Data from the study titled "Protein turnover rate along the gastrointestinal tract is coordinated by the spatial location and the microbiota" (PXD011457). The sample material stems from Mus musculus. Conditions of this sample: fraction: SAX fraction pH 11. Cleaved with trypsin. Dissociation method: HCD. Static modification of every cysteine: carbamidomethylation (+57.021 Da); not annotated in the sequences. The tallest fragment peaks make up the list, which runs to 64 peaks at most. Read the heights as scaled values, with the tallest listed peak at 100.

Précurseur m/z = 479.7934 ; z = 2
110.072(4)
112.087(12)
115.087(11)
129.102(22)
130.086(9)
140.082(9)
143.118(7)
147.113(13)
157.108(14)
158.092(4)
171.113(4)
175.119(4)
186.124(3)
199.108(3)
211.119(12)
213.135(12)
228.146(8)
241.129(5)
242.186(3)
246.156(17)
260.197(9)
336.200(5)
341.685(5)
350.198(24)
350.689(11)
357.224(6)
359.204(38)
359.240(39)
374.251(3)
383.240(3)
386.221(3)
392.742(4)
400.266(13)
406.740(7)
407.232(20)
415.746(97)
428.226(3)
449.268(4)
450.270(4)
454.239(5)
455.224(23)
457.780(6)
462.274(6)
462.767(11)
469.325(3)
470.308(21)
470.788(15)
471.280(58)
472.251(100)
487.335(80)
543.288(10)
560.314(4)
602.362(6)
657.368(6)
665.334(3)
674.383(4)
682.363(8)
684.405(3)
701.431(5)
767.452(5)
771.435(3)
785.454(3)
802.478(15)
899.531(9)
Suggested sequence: RTVDARLK
Match probability: 99%
Precursor mass error: +0.3 ppm
Matched intensity: 54%
From protein: Actin-related protein 3 (Actr3, Q99JY9)
Residues: 341-348
Precursor neutral mass: 957.572 Da
Stretches of unproven order: none
Identified fragments: 112.087 = R-NH3 immonium, 129.102 = y(1)-H2O, 130.086 = y(1)-NH3, 147.113 = y(1), 228.146 = int. AR, 241.129 = b(2)-NH3, 242.186 = y(2)-H2O, 260.197 = y(2), 341.685 = b(6)-NH3²⁺, 350.198 = b(6)²⁺, 357.224 = b(3), 406.740 = b(7)²⁺, 454.239 = b(4)-H2O, 455.224 = b(4)-NH3, 469.325 = y(4)-H2O, 470.308 = y(4)-NH3, 470.788 = precursor-H2O²⁺, 471.280 = precursor-NH3²⁺, 472.251 = b(4), 487.335 = y(4), 543.288 = b(5), 602.362 = y(5), 682.363 = b(6)-NH3, 684.405 = y(6)-NH3, 701.431 = y(6), 785.454 = y(7)-NH3, 802.478 = y(7)